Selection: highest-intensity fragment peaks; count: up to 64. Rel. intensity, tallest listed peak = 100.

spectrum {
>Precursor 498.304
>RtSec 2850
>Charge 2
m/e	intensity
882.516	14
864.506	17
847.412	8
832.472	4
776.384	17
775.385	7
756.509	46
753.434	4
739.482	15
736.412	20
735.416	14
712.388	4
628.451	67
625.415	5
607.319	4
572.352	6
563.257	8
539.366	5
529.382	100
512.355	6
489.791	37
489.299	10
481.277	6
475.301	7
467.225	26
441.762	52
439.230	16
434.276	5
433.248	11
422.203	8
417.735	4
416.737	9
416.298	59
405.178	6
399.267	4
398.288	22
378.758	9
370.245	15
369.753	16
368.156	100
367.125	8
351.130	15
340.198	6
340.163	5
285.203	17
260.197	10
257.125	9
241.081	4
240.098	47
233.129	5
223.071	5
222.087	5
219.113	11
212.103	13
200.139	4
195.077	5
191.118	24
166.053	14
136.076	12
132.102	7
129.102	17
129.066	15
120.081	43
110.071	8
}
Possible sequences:
1) [Gln->pyro-Glu]-QQQVIRKI	0.99
Mods: cyclisation to pyroglutamate on the N-terminus | Molecular formula: C44H78N14O12 | Explained intensity: 64% | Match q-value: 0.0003 | Source protein: Heat shock factor protein 2 (HSF2, Q03933) | Protein positions: 171-178 | Organism: Homo sapiens | Measured neutral mass: 994.593 Da | Order taken from the database: Q1-Q2
Fragment matches: 132.102 [y1], 260.197 [y2], 416.298 [y3], 529.382 [y4], 628.451 [y5], 756.509 [y6], 378.758 [y6++], 240.098 [b2], 368.156 [b3], 467.225 [b4], 736.412 [b6], 864.506 [b7], 398.288 [y3-H2O], 399.267 [y3-NH3], 512.355 [y4-NH3], 739.482 [y6-NH3], 370.245 [y6-NH3++], 434.276 [y7-NH3++], 222.087 [b2-H2O], 223.071 [b2-NH3], 351.130 [b3-NH3], 212.103 [a2], 340.163 [a3], 439.230 [a4], 489.299 [p-H2O++], 489.791 [p-NH3++], 257.125 [QQ internal], 285.203 [RK internal]

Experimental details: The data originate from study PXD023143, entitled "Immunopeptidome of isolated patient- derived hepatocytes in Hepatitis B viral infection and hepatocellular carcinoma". The sample was obtained from Homo sapiens. Recorded for this sample: extract: HLA-I bound peptides (immunoprecipitation). No protease was added before measurement. Instrument = Orbitrap Fusion Lumos; fragmentation = HCD.